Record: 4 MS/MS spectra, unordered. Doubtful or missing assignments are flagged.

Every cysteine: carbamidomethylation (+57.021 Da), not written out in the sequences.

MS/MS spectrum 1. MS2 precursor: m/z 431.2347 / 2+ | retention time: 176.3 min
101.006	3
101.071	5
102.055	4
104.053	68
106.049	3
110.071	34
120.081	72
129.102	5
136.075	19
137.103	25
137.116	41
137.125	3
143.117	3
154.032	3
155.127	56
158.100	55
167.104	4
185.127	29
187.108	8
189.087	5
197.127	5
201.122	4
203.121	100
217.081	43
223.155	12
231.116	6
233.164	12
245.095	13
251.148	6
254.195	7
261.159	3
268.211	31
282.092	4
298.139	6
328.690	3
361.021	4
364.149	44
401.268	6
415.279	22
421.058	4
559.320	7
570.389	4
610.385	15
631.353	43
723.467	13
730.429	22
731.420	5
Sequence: unknown

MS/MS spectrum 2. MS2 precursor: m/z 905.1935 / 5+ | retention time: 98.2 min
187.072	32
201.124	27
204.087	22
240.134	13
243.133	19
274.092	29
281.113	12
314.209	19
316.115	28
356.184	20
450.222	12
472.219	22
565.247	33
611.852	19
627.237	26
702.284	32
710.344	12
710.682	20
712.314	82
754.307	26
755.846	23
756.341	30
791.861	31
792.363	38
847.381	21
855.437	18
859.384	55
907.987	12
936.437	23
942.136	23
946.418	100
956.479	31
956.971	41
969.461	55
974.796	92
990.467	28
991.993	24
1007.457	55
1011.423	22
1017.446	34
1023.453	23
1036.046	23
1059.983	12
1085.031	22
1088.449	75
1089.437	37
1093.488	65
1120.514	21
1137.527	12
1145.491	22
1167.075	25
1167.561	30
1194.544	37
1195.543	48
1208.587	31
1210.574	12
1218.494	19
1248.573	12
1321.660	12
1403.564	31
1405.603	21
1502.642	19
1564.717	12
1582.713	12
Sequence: PWNEDCGKEKPEEIQDPAALTSDAEQPSGFTFSFFDSDTK with an M+1 precursor
Match confidence: very low
Could also be: PWNEDCGKEKPEEIQDPAALTSDAEQ[Deamidated]PSGFTFSFFDSDTK - very low; PWN[Deamidated]EDCGKEKPEEIQDPAALTSDAEQPSGFTFSFFDSDTK - very low
Interpreted peaks, taking the likeliest candidate: 240.13 int. PAA | 316.12 int. DAE | 450.22 y4 | 565.25 y5 | 712.31 y6 | 791.86 y14^2 | 792.36 y14^2+i | 847.38 y15-17^2 | 859.38 y7 | 946.42 y8 | 1093.49 y9 | 1194.54 y10 | 1195.54 y10+i | 1248.57 b22^2 | 1564.72 y14-18 | 1582.71 y14

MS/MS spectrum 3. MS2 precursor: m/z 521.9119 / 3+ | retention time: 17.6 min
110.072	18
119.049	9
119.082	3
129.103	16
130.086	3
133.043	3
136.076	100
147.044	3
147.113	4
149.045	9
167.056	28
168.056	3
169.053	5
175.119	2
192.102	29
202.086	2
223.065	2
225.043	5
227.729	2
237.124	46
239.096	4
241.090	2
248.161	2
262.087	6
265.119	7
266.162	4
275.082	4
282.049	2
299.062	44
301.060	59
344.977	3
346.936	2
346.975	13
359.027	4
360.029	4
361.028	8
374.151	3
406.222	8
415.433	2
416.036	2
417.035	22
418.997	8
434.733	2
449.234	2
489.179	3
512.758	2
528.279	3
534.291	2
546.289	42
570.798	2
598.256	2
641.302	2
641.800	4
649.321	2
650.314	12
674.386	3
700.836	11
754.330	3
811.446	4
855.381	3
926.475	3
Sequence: YTCNVN[Deamidated]HKPSNTK
Match confidence: fairly high
Could also be: YTCN[Deamidated]VNHKPSNTK - very low
The site of the modification is ambiguous.
Modifications: deamidation on N6
Explained intensity: 51%
Bond coverage: 9 of 12
From protein: Immunoglobulin heavy constant gamma 3 (IGHG3, P01860)
Interpreted peaks, taking the likeliest candidate: 110.07 immonium H | 129.10 y1-18 | 130.09 y1-17 | 133.04 immonium C(cam) | 136.08 immonium Y | 147.11 y1 | 237.12 a2 | 248.16 y2 | 262.09 int. TC | 265.12 b2 | 266.16 int. HK | 275.08 int. CN | 374.15 int. CNV | 406.22 y7^2 | 449.23 y4 | 489.18 int. CNVN[Deamidated] | 528.28 y5-18 | 546.29 y5 | 641.30 y11-18^2 | 641.80 y11-17^2 | 650.31 y11^2 | 674.39 y6 | 700.84 y12^2 | 811.45 y7 | 926.48 y8

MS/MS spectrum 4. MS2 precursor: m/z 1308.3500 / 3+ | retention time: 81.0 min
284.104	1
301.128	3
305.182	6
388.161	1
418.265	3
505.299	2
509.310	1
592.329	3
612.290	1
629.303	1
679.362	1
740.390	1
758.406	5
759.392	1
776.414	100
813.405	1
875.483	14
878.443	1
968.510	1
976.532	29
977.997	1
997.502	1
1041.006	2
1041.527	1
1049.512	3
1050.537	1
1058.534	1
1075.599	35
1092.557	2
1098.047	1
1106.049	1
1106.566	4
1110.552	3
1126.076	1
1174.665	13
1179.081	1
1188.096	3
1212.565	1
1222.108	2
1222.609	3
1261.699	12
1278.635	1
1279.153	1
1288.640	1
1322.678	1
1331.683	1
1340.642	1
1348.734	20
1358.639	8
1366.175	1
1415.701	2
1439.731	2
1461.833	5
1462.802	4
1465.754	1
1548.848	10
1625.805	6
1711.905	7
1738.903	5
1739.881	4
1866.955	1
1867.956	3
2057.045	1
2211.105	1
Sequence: WNSGALTSGVHTFPAVLQSSGLYSLSSVVTVPSSSLGTK with an M+1 precursor
Match confidence: fairly high
Modifications: none
Explained intensity: 89%
Bond coverage: 23 of 38
From protein: Immunoglobulin heavy constant gamma 4 (IGHG4, P01861)
Interpreted peaks: 284.10 b2-17 | 301.13 b2 | 305.18 y3 | 388.16 b3 | 418.27 y4 | 505.30 y5 | 509.31 int. PAVLQ | 592.33 y6 | 629.30 b6 | 679.36 y7 | 758.41 y8-18 | 759.39 y8-17 | 776.41 y8 | 813.41 b16^2 | 875.48 y9 | 976.53 y10 | 1041.01 b21-17^2 | 1049.51 b21^2 | 1075.60 y11 | 1092.56 y22^2 | 1106.05 b22^2 | 1174.67 y12 | 1179.08 b23-17^2 | 1222.11 b24-18^2 | 1222.61 b24-17^2 | 1261.70 y13 | 1278.64 b25-18^2 | 1279.15 b25-17^2 | 1340.64 b13-18 | 1348.73 y14 | 1358.64 b13 | 1366.18 b27-17^2 | 1415.70 b28-17^2 | 1461.83 y15 | 1548.85 y16 | 1625.81 b16 | 1711.91 y17 | 1738.90 b17 | 1866.96 b18 | 1867.96 b18+i | 2211.11 b22

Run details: Organism(s): Homo sapiens. Fragmented using HCD.